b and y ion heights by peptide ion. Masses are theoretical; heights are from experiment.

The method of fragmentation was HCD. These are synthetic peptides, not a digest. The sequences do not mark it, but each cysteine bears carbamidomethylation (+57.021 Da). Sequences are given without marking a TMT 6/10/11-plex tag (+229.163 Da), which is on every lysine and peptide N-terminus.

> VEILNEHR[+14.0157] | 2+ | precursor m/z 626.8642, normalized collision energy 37
189.135 (100) y1
326.194 (99) y2
329.239 (32) b1
455.236 (4) y3
458.281 (52) b2
532.801 (12) b7^2
569.279 (7) y4
571.365 (38) b3
682.363 (11) y5
684.449 (36) b4
795.447 (15) y6
798.492 (41) b5
924.490 (27) y7
927.535 (74) b6
1064.594 (12) b7

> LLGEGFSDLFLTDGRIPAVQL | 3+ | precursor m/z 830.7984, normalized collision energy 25
132.102 (2) y1
260.160 (28) y2
359.229 (5) y3
456.338 (3) b2
527.319 (38) y5
640.403 (4) y6
642.402 (4) b4
699.424 (7) b5
846.492 (5) b6
853.525 (9) y8
925.996 (36) b15^2
968.552 (36) y9
982.538 (99) b16^2
1048.551 (31) b8
1066.583 (49) b18^2
1069.600 (22) y10
1116.117 (100) b19^2
1161.635 (21) b9
1180.147 (5) b20^2
1182.684 (11) y11
1308.704 (12) b10
1329.753 (5) y12
1637.862 (3) b13

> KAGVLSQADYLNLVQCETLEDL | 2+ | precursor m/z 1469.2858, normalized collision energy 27
587.428 (17) b1
590.303 (6) y5
658.465 (7) b2
802.974 (6) b11^2
814.555 (12) b4
859.996 (15) b12^2
879.376 (17) y7
916.538 (30) b13^2
927.639 (19) b5
966.072 (46) b14^2
1007.435 (37) y8
1014.671 (5) b6
1030.101 (40) b15^2
1106.503 (12) y9
1110.117 (15) b16^2
1142.730 (10) b7
1174.638 (44) b17^2
1213.767 (15) b8
1219.588 (6) y10
1225.162 (62) b18^2
1281.704 (60) b19^2
1328.794 (39) b9
1333.630 (8) y11
1346.225 (90) b20^2
1403.739 (100) b21^2
1446.714 (6) y12
1491.857 (13) b10
1604.941 (16) b11
1718.984 (5) b12
1832.068 (6) b13
1931.137 (8) b14

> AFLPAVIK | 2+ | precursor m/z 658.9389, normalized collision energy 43
301.207 (73) b1
376.276 (46) y1
448.276 (100) b2
489.360 (32) y2
561.360 (44) b3
588.428 (14) y3
658.413 (3) b4
659.465 (15) y4
729.450 (14) b5
756.518 (45) y5
828.518 (8) b6
869.602 (5) y6
941.602 (2) b7
1016.671 (2) y7

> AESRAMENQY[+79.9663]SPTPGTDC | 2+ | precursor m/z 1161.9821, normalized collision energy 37
179.048 (16) y1
294.075 (16) y2
301.207 (6) b1
395.123 (6) y3
430.250 (7) b2
549.197 (100) y5
623.806 (16) b9^2
650.245 (3) y6
673.383 (7) b4
745.321 (12) b10^2
747.298 (8) y7
788.837 (12) b11^2
837.363 (4) b12^2
875.461 (5) b6
887.887 (10) b13^2
1004.503 (9) b7
1118.546 (3) b8
1246.605 (5) b9

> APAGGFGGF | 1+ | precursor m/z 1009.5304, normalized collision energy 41
166.086 (18) y1
223.108 (9) y2
280.129 (6) y3
301.207 (100) b1
398.260 (20) b2
427.198 (4) y4
469.297 (18) b3
526.319 (18) b4
583.340 (17) b5
709.330 (5) y8
730.409 (4) b6
787.430 (3) b7

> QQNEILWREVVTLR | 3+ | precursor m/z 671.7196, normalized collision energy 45
175.119 (100) y1
288.203 (11) y2
358.229 (37) b1
389.251 (11) y3
436.769 (1) y7^2
486.287 (35) b2
488.319 (11) y4
529.809 (3) y8^2
586.351 (3) y9^2
587.388 (23) y5
600.330 (47) b3
642.893 (9) y10^2
649.364 (12) b8^2
707.414 (2) y11^2
713.886 (19) b9^2
716.430 (24) y6
729.373 (93) b4
763.420 (11) b10^2
764.436 (4) y12^2
812.954 (2) b11^2
828.465 (3) y13^2
842.457 (34) b5
863.478 (1) b12^2
920.020 (3) b13^2
955.541 (20) b6
1058.611 (1) y8
1141.620 (6) b7
1655.923 (2) y13

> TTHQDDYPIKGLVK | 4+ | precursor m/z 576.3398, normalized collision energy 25
285.166 (5) b3^2
349.195 (22) b4^2
376.276 (14) y1
404.953 (19) y7^3
406.709 (19) b5^2
432.266 (3) b2
459.307 (3) y8^3
464.222 (60) b6^2
475.344 (12) y2
501.857 (13) y5^2
545.754 (45) b7^2
553.303 (10) b10^3
558.399 (8) y6^2
569.324 (24) b3
578.678 (10) y11^3
588.428 (3) y3
594.280 (3) b8^2
606.926 (100) y7^2
610.005 (12) b12^3
643.028 (4) b13^3
645.450 (9) y4
688.458 (30) y8^2
745.971 (19) y9^2
803.484 (33) y10^2
867.514 (7) y11^2
1090.500 (8) b7